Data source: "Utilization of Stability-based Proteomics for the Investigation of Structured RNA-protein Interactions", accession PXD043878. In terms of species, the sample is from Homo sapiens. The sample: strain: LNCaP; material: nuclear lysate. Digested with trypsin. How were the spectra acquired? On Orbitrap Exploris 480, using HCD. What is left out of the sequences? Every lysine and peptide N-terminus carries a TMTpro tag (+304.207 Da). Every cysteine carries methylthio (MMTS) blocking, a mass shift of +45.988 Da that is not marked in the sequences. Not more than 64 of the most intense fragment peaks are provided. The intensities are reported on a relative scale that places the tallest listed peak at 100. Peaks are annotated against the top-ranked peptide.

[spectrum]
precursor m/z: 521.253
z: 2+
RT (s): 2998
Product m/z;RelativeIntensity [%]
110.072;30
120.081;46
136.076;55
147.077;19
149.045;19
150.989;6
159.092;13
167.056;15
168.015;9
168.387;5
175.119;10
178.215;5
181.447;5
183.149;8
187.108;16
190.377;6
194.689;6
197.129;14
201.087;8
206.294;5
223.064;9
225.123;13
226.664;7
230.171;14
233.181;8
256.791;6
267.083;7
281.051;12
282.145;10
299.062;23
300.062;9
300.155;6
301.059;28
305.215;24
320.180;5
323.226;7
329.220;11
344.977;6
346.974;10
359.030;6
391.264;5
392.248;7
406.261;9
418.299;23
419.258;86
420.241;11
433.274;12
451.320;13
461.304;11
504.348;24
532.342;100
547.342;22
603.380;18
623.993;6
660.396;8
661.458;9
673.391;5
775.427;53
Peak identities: {"y1": 168.015, "y2": 267.083, "whole tag": 305.215, "a1": 391.264, "b1": 419.258, "a2": 504.348, "b2": 532.342, "b3": 603.380, "b4": 660.396, "b5": 775.427}
Candidate: NLAGDVC [0.98]
PTMs: only the fixed ones | Formula: C36[13C]7H73N9[15N]2O14S2 | Cleavages seen: 6 of 6 | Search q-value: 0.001 | From protein: SWI/SNF complex subunit SMARCC2 (SMARCC2, Q8TAQ2) | Precursor neutral mass: 1040.491 Da | Cleavage: one end was not made by the enzyme | Order not shown by the fragments: none